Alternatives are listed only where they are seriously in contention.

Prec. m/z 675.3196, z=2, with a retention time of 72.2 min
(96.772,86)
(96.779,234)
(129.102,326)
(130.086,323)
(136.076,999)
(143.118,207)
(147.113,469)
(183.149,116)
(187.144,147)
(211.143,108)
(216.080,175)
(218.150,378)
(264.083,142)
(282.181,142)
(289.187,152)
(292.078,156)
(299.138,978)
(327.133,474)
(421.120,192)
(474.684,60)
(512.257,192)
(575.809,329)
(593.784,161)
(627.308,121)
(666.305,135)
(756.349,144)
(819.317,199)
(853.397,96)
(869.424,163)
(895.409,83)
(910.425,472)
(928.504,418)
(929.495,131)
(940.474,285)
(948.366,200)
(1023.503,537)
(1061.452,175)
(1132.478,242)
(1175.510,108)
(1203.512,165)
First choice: YYLGNADEIAAK with a sodium ion in place of a proton (+21.982 Da) (unlocalised), 90%
Source protein: 2,3-bisphosphoglycerate-dependent phosphoglycerate mutase (gpmA, P62709); Residues: 228-239; Organism: Escherichia coli; Observed mass: 1348.625 Da
Fragment assignments:
  147.113 y1
  218.150 y2
  289.187 y3
  853.397 y8
  910.425 y9
  1023.503 y10
  512.257 y10^2
  593.784 y11^2
  327.133 b2
  819.317 b7
  948.366 b8
  1061.452 b9
  1132.478 b10
  1203.512 b11
  129.102 y1-H2O
  130.086 y1-NH3
  299.138 a2
  666.305 p-H2O^2
  136.076 immonium Y

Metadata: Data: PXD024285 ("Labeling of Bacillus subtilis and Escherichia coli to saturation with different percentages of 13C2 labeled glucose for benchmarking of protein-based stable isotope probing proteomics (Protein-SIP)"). Organisms in this study: Escherichia coli and Bacillus subtilis subsp. subtilis 6051-HGW. Experimental condition: strain: K12; material: cells; medium: M9 minimal medium with glucose; treatment: glucose-2-13C labeling; dose: 0% 13C2 glucose (natural abundance). Protease for the digest: trypsin. Which instrument and fragmentation? Q Exactive Plus and HCD.